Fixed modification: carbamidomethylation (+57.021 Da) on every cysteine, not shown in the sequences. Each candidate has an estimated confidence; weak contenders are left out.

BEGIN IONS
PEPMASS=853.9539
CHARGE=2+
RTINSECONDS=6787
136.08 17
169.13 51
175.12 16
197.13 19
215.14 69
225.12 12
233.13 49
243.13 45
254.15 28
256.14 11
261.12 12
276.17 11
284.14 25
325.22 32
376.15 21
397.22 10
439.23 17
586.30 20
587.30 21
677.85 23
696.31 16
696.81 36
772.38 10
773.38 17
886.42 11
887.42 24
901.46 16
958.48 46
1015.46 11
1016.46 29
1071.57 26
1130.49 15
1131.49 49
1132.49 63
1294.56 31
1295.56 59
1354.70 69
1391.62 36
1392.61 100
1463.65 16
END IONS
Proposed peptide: VGPVPWLGPQTDEAIK
Assignment confidence: probable, 90%
Molecular formula: C79H123N19O23
Precursor mass error: -6.2 ppm
Matched intensity: 18%
Bonds covered: 5 of 15
From protein: Ferrochelatase, mitochondrial (Fech, P22315)
Position in protein: 304-319
Peak annotations: b3 at 254.15; y12²⁺ at 677.85; y8 at 901.46; y9 at 958.48; y10 at 1071.57; y12 at 1354.70
Likely also present: ELAPYDENWFYTR, 2+, precursor 852.38. Ions: y1 at 175.12; b2 at 243.13; y2 at 276.17; y3 at 439.23; y4 at 586.30; y5 at 772.38; y6 at 886.42; y7 at 1015.46; y8 at 1130.49

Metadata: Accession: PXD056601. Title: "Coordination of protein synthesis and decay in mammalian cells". The sample was obtained from Mus musculus. Peptides were generated by digestion with trypsin. Instrument = Orbitrap Exploris 480; fragmentation = HCD.